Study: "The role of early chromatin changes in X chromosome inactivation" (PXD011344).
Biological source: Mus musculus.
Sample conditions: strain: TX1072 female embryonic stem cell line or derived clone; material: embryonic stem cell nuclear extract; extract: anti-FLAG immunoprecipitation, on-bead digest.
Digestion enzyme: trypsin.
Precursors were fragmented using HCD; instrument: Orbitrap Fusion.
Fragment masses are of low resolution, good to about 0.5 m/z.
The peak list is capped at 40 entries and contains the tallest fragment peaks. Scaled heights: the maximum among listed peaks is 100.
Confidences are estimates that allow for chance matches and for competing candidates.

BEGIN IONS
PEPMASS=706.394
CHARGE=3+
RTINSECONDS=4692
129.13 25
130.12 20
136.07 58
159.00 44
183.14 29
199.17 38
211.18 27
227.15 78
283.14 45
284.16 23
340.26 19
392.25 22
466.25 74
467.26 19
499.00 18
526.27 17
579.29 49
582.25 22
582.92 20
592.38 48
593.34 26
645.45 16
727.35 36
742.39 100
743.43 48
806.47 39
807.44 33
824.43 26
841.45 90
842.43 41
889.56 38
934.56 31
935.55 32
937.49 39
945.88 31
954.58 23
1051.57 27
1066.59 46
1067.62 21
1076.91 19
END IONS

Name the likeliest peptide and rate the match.
LLLPKQEDEPIVYLGSFR
Chance of being right: 99%

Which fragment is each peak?
imm. Y = 136.07, a2 = 199.17, b2 = 227.15, b5²⁺ = 283.14, b3 = 340.26, y3-NH3 = 392.25, y4 = 466.25, y4 13C = 467.26, y9²⁺ = 526.27, y5 = 579.29, y6 = 742.39, y6 13C = 743.43, y7-NH3 = 824.43, y7 = 841.45, y7 13C = 842.43, y15²⁺ = 889.56, b8 = 937.49, y16²⁺ = 945.88, y8 = 954.58, y9 = 1051.57, b9 = 1066.59, b9 13C = 1067.62

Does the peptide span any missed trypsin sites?
The sequence shows 1: after K5.

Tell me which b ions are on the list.
b2, b3, b5, b8 and b9.

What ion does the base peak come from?
m/z 742.39, ion y6, the last 6 residues (YLGSFR), charge 1+.

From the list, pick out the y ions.
y4, y5, y6, y7, y8, y9, y15 and y16.